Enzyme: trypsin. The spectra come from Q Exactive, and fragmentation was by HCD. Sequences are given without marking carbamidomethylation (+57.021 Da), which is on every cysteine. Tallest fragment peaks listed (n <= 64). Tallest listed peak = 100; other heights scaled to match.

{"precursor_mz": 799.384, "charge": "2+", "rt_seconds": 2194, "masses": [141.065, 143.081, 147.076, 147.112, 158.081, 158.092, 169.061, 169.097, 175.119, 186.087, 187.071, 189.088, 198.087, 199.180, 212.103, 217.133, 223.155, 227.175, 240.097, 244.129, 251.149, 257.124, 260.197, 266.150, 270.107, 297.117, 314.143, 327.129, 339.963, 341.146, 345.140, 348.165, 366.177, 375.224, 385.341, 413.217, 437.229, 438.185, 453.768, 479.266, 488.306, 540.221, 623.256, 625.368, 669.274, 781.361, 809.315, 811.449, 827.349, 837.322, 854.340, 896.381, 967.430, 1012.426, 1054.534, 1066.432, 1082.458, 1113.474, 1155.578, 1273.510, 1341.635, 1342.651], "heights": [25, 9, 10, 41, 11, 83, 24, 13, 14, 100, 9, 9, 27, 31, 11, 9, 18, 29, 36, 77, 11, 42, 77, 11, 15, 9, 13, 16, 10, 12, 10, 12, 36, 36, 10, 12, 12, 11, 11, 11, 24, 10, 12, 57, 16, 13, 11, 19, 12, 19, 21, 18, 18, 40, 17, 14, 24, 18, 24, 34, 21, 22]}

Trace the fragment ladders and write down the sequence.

The precursor is at m/z 799.384, its charge is 2+, and its neutral mass is 1596.753 Da.

y series (read from the C-terminus; start 19.018, water plus a proton):
y1 147.112: +128.094 = K
y2 260.197: +113.085 = L/I
y3 375.224: +115.027 = D
y4 488.306: +113.082 = L/I
y5 625.368: +137.062 = H
y6 811.449: +186.081 = W
y8 1054.534: +243.085 = a mass that would fit D + Q, or E + N, or G + W
y9 1155.578: +101.044 = T
y11 1341.635: +186.057 = a mass that would fit A + D, or E + G
Subtracting the last y ion from MH+: 256.13 = possibly Q + Q

b series from the N-terminal end, starting value H+ (1.007):
b2 186.087: +185.080 = a mass that would fit A + N, or G + Q
b3 257.124: +71.037 = A
b4 314.143: +57.019 = G

From b 314.143, y 1155.578 and the neutral mass: 129.05 = E

These steps get as far as (185.080 Da)AGET(243.085 Da)WHLDLK, leaving the gaps open. Leu and Ile weigh the same, so both are written L.

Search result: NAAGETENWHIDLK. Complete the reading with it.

The gap of 185.080 is NA, calculated 185.080.
The gap of 243.085 is EN, calculated 243.086.
Calculated mass 1596.753 Da; observed 1596.753 Da.

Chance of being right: 0.99
Labelled peaks: 186.087 b2, 158.092 a2, 260.197 y2, 625.368 y5, 257.124 b3, 147.112 y1, 375.224 y3, 240.097 b3-NH3, 366.177 internal HID, 169.061 b2-NH3, 1155.578 y9, 488.306 y4, 1341.635 y11, 811.449 y6, 223.155 internal HI-CO, 1054.534 y8, 327.129 internal TEN-H2O, 314.143 b4, 437.229 internal WHI, 251.149 internal HI, 438.185 internal NWH, 345.140 internal TEN, 187.071 internal GE, 297.117 b4-NH3, 143.081 internal AA